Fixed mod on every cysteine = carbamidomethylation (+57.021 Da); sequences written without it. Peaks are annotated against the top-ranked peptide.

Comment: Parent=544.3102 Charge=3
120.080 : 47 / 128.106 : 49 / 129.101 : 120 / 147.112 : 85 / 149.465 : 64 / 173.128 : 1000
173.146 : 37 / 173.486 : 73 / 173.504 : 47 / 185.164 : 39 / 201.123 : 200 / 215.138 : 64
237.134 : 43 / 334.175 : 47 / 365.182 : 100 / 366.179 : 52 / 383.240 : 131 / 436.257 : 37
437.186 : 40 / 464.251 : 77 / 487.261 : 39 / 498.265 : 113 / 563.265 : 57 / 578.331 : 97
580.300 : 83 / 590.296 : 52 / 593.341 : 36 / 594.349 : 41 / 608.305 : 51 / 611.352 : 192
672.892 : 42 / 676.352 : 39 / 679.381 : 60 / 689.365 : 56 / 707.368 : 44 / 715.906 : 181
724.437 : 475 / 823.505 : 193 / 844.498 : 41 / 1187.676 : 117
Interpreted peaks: 173.128 = a2; 724.437 = y6; 201.123 = b2; 823.505 = y7; 611.352 = y5; 715.906 = y14++; 383.240 = y3; 129.101 = y1-H2O; 1187.676 = y11; 498.265 = y4; 365.182 = internal N(-nh3)GPL; 147.112 = y1; 366.179 = internal LDH; 237.134 = internal HV; 594.349 = y11++; 593.341 = y5-H2O
Putative IDs:
1. TVSGVN(-nh3)GPLVILDHVK: likely

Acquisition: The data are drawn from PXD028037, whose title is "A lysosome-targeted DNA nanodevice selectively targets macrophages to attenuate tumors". The sample was taken from Mus musculus. The protein sample was treated with trypsin for digestion. Instrument: Orbitrap Fusion Lumos, HCD.